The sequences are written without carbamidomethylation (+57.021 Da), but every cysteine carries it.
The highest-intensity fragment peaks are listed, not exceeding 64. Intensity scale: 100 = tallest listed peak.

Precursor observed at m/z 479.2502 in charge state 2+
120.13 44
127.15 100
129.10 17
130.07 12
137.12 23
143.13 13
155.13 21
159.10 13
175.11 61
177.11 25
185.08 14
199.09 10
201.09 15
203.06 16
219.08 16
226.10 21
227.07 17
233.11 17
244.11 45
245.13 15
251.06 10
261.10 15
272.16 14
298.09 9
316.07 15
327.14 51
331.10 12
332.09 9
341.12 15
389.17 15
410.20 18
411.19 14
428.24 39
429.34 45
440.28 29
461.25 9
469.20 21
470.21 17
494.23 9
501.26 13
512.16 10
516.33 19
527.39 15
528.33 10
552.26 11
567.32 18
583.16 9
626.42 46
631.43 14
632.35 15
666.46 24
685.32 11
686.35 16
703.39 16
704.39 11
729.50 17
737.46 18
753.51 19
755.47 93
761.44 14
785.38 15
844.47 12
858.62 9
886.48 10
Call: AMEWITAK[+8.0142] (confident)
Mass error: -2.3 ppm; Share of listed intensity explained: 32%; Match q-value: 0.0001; Measured neutral mass: 956.486 Da; Order not fixed by the main ion series: none
Ion assignments: 155.13: y1 +K[+8.0142]; 226.10: y2 +A; 327.14: y3 +T; 440.28: y4 +I; 626.42: y5 +W; 755.47: y6 +E; 886.48: y7 +M; 203.06: b2 +AM; 631.43: b5 +EWI; 137.12: y1-18; 185.08: b2-18; 785.38: b7-18; 175.11: a2; 159.10: imm W

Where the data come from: organism=Homo sapiens. Experimental condition: strain: HEK293 Flp-In T-REx; material: whole cell lysate; medium: SILAC DMEM high glucose with 10% dialyzed FBS; time: 72 h after siRNA transfection; silac mix: TRABD siRNA versus non-targeting siRNA. The digest was prepared with trypsin. These are HCD spectra acquired on Orbitrap Ascend. MS2 resolution: low (0.5 m/z tolerance).